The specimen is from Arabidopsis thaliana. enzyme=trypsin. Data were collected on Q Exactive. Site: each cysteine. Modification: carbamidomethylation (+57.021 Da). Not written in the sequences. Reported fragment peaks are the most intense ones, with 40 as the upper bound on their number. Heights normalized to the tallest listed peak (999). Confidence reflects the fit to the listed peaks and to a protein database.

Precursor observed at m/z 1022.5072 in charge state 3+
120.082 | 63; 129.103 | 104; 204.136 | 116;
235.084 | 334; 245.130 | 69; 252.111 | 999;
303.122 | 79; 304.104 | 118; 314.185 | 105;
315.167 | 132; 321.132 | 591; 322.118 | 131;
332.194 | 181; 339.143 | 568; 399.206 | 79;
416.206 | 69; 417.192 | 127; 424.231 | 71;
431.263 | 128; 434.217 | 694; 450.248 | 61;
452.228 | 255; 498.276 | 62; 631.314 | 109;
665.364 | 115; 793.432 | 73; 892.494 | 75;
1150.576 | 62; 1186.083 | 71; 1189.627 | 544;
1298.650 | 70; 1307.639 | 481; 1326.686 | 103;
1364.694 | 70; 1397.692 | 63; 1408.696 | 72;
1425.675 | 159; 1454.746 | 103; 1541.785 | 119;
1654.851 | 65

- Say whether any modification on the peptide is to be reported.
  No, none to report.

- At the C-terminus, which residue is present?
  Lysine, written K.

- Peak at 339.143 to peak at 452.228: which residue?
  Measured gap 113.085 versus residue mass 113.084: a match to leucine or isoleucine (L/I).

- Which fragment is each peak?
  204.136 = y2 +GK, 332.194 = y3 +Q, 431.263 = y4 +V, 665.364 = y6 +SF, 793.432 = y7 +Q, 892.494 = y8 +V, 1189.627 = y11 +PAE, 1326.686 = y12 +H, 1454.746 = y14 +GA, 1541.785 = y15 +S, 1654.851 = y16 +L, 1307.639 = y25^2, 252.111 = b2 +NH, 339.143 = b3 +S, 452.228 = b4 +I, 129.103 = y1-H2O, 314.185 = y3-H2O, 315.167 = y3-NH3, 1298.650 = y25-H2O^2, 235.084 = b2-NH3, 321.132 = b3-H2O, 322.118 = b3-NH3, 434.217 = b4-H2O, 424.231 = a4, 245.130 = int(PF), 631.314 = int(PFATVD), 120.082 = Imm-F

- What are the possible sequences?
  NHSIPFATVDAEELSGAHPAEVQSFVQGK
Est. probability: 0.99
Other candidates: none close

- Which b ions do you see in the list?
  b2, b3 and b4.

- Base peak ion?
  Ion b2 is the peak at m/z 252.111: the first 2 residues (NH), charge 1+.

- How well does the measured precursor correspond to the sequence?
  m/z calculated: 1022.5036. Resulting error: +3.5 ppm.